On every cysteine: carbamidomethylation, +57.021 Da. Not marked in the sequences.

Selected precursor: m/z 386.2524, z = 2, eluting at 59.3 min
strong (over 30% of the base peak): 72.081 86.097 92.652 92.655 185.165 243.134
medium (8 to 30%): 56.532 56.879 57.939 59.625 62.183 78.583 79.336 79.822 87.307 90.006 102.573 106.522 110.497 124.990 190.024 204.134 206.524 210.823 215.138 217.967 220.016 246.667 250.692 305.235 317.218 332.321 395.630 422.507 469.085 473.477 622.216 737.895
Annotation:
204.134 → y2 +GK
317.218 → y3 +L
243.134 → b2 +LE
215.138 → a2
72.081 → imm. V
86.097 → imm. L/I
Shortlist: {"LEVLLGK": "80%"}
Measured neutral mass: 770.490 Da

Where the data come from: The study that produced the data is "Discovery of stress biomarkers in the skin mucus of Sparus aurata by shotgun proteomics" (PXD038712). The biological source of the sample is Sparus aurata. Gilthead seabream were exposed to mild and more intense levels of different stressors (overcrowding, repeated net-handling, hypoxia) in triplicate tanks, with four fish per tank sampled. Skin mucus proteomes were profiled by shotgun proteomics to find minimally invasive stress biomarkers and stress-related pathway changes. Conditions of this sample: material: skin mucus; treatment: hypoxia. The digest was prepared with trypsin. Spectra were acquired on Q Exactive.